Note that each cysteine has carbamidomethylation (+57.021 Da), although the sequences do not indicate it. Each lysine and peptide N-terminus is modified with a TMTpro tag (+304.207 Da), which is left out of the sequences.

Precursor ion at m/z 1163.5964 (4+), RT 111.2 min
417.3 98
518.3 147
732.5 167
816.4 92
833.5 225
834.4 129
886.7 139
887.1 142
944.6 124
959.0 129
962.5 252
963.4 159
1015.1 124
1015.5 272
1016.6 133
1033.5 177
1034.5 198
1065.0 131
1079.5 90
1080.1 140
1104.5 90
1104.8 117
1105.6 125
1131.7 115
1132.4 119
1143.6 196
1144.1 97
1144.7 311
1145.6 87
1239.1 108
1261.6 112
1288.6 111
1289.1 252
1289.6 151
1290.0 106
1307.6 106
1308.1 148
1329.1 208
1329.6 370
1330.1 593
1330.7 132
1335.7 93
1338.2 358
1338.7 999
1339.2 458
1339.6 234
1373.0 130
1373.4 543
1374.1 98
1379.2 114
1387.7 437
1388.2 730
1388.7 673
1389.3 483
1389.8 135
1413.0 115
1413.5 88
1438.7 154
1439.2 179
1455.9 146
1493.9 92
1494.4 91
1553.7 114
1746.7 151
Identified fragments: [(417.3, "y3"), (518.3, "y4"), (732.5, "y6"), (833.5, "y7"), (962.5, "y8"), (1033.5, "y9"), (1104.5, "y10"), (959.0, "b10 2+"), (1015.1, "b11 2+"), (1079.5, "b12 2+"), (1144.1, "b13 2+"), (1289.1, "b16 2+"), (1338.7, "b17 2+"), (1388.2, "b18 2+"), (1438.7, "b19 2+"), (944.6, "y8-H2O"), (1143.6, "y11-H2O"), (834.4, "y7 M+1"), (963.4, "y8 M+1")]
Proposed peptides:
1) EELDKYWSQQIEESTTVVTTQSAEVGAAETTLTELR - highly likely, 90%
PTMs: only the fixed ones
Error: -2.6 ppm
Bond coverage: 15 of 35
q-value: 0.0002
Organism: Homo sapiens
Observed mass: 4650.356 Da
Residues whose order the peaks leave open: E1-Q10, S14-T16, T20-G26, T31-L32, E34-R36

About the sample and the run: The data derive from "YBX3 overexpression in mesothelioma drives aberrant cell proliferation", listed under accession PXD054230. Taxon: Homo sapiens. Recorded for this sample: material: cultured cells; mixed conditions: mesothelioma patient-derived cell lines 7T, 8T, 13T and healthy primary control cells. The proteins were cleaved with trypsin. For these measurements the instrument was Orbitrap Fusion Lumos and fragmentation was done by CID. MS2 resolution: low (0.5 m/z tolerance).